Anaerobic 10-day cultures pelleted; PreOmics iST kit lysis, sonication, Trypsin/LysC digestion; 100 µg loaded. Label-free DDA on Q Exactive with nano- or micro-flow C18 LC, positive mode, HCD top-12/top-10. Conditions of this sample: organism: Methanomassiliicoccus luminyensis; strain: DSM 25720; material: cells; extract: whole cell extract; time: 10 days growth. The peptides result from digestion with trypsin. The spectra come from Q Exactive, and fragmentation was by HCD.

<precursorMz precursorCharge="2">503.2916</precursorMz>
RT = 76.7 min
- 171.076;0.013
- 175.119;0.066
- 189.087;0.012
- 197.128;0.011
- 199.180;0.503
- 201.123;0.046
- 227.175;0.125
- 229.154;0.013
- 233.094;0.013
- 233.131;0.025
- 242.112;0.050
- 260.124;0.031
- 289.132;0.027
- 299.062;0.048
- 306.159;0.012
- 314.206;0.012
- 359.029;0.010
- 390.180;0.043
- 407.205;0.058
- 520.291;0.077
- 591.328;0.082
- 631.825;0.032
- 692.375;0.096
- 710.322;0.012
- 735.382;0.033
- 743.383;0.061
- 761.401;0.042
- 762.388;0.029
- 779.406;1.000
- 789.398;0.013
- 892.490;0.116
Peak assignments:
mz,ion
779.406,y7
199.180,a2
227.175,b2
892.490,y8
692.375,y6
591.328,y5
520.291,y4
175.119,y1
407.205,y3
242.112,internal STA-18
201.123,internal IS
390.180,y3-17
761.401,y7-18
260.124,internal STA
762.388,y7-17
289.132,y2-17
171.076,internal ST-18
233.094,internal TM
314.206,b3
189.087,internal ST
306.159,y2
Hits:
#1 IISTAITMR, confident
PTMs: none; Elemental formula: C43H80N12O13S; Mass error: -0.2 ppm; Bond coverage: 8 of 8; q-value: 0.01; Neutral mass: 1004.569 Da; Order taken from the database: none